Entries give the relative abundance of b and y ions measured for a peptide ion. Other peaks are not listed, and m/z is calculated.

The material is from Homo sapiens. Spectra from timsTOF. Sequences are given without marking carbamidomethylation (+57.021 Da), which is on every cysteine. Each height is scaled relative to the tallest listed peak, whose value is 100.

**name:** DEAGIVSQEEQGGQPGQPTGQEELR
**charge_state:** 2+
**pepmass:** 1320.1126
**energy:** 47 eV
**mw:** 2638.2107
373.135 ... 89 b4
486.219 ... 53 b5
546.288 ... 61 y4
585.288 ... 43 b6
674.347 ... 100 y5
929.421 ... 91 b9
929.469 ... 96 y8
1058.464 ... 69 b10
1211.601 ... 88 y11
1300.565 ... 63 b13
1396.682 ... 65 y13
1428.624 ... 64 b14
1453.703 ... 38 y14
$$$$

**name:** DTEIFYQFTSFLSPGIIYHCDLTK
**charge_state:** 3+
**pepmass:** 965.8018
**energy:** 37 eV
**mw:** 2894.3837
346.124 ... 54 b3
459.209 ... 38 b4
606.277 ... 57 b5
658.837 ... 37 y11²⁺
702.353 ... 28 y12²⁺
758.895 ... 37 y13²⁺
769.340 ... 57 b6
875.945 ... 36 y15²⁺
897.399 ... 14 b7
926.469 ... 100 y16²⁺
936.424 ... 24 y7
1000.003 ... 36 y17²⁺
1044.467 ... 37 b8
1064.033 ... 73 y18²⁺
1145.515 ... 68 b9
1145.564 ... 73 y19²⁺
1219.099 ... 44 y20²⁺
1219.614 ... 40 y10
1232.547 ... 18 b10
1275.641 ... 40 y21²⁺
1316.667 ... 41 y11
1340.162 ... 26 y22²⁺
1403.699 ... 43 y12
$$$$

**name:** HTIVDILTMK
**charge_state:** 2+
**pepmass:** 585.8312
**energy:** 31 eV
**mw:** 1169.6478
239.114 ... 72 b2
278.153 ... 56 y2
352.198 ... 34 b3
379.201 ... 23 y3
451.266 ... 48 b4
492.285 ... 26 y4
566.293 ... 100 b5
605.369 ... 62 y5
679.377 ... 77 b6
720.396 ... 19 y6
792.461 ... 48 b7
819.464 ... 52 y7
893.509 ... 28 b8
932.549 ... 71 y8
1033.596 ... 60 y9
$$$$

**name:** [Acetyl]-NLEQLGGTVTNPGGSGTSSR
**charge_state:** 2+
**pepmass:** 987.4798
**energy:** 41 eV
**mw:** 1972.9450
399.187 ... 100 b3
527.246 ... 37 b4
594.284 ... 31 y6
651.306 ... 78 y7
805.380 ... 92 y9
855.421 ... 60 b8
919.423 ... 38 y10
1020.470 ... 76 y11
1119.539 ... 36 y12
1334.630 ... 75 y15
1467.707 ... 48 b15
$$$$

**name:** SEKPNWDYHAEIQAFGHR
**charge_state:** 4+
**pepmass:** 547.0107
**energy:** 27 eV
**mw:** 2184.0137
217.082 ... 9 b2
312.178 ... 23 y2
369.199 ... 43 y3
442.230 ... 23 b4
514.767 ... 17 y9²⁺
516.268 ... 76 y4
556.273 ... 26 b5
579.254 ... 46 b9²⁺
583.297 ... 36 y10²⁺
587.305 ... 100 y5
614.773 ... 25 b10²⁺
679.294 ... 70 b11²⁺
715.363 ... 36 y6
722.342 ... 33 y12²⁺
735.836 ... 46 b12²⁺
742.352 ... 25 b6
799.865 ... 31 b13²⁺
835.384 ... 35 b14²⁺
857.379 ... 41 b7
872.403 ... 43 y14²⁺
920.929 ... 36 y15²⁺
957.490 ... 17 y8
1020.442 ... 16 b8
1028.527 ... 20 y9
1228.538 ... 17 b10
$$$$

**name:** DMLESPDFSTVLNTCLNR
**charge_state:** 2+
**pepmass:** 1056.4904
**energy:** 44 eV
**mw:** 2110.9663
247.075 ... 36 b2
289.162 ... 31 y2
360.159 ... 100 b3
402.246 ... 38 y3
489.201 ... 49 b4
562.277 ... 74 y4
576.233 ... 53 b5
663.324 ... 14 y5
777.367 ... 38 y6
788.313 ... 28 b7
890.451 ... 57 y7
935.382 ... 52 b8
989.520 ... 39 y8
1022.414 ... 27 b9
1090.567 ... 31 y9
1123.461 ... 31 b10
1177.599 ... 54 y10
1222.530 ... 36 b11
1324.668 ... 16 y11
1335.614 ... 56 b12
1439.695 ... 22 y12
1536.748 ... 48 y13
1623.780 ... 49 y14
$$$$